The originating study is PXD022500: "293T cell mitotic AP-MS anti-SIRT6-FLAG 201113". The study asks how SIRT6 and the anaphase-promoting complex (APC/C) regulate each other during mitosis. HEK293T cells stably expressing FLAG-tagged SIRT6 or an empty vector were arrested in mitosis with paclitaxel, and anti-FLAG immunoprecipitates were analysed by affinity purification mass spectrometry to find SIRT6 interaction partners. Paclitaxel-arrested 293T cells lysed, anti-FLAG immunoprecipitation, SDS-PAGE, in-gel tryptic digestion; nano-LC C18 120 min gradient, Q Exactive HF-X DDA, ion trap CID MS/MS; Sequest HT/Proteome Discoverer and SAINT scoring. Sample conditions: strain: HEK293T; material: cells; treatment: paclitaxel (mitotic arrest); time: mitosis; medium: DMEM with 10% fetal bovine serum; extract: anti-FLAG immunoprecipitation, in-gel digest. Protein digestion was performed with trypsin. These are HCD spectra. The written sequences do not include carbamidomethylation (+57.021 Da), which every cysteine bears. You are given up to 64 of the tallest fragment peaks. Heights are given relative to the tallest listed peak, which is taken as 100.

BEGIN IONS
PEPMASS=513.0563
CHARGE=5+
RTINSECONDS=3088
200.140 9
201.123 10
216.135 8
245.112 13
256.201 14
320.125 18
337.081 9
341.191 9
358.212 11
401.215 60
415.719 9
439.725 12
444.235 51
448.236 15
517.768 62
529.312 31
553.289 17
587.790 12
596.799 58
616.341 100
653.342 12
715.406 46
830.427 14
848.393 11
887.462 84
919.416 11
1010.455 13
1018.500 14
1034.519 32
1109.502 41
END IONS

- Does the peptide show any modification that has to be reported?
  None.

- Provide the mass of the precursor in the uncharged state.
  It comes to 2560.245 Da, via (m/z − 1.00728) × 5.

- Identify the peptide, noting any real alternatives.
  1) VANILHDDCAFLSAFGDVSKPER (confident, 99%)

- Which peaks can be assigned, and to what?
  401.215 (y3), 529.312 (y4), 616.341 (y5), 715.406 (y6), 358.212 (y6^2), 830.427 (y7), 415.719 (y7^2), 887.462 (y8), 444.235 (y8^2), 1034.519 (y9), 517.768 (y9^2), 553.289 (y10^2), 596.799 (y11^2), 653.342 (y12^2), 439.725 (b8^2), 1109.502 (b10), 587.790 (y11-H2O^2), 201.123 (int(LS)), 216.135 (int(SK)), 320.125 (int(FGD))

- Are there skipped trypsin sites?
  No missed sites.

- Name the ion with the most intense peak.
  That peak, m/z 616.341, is y5: the last 5 residues (SKPER), charge 1+.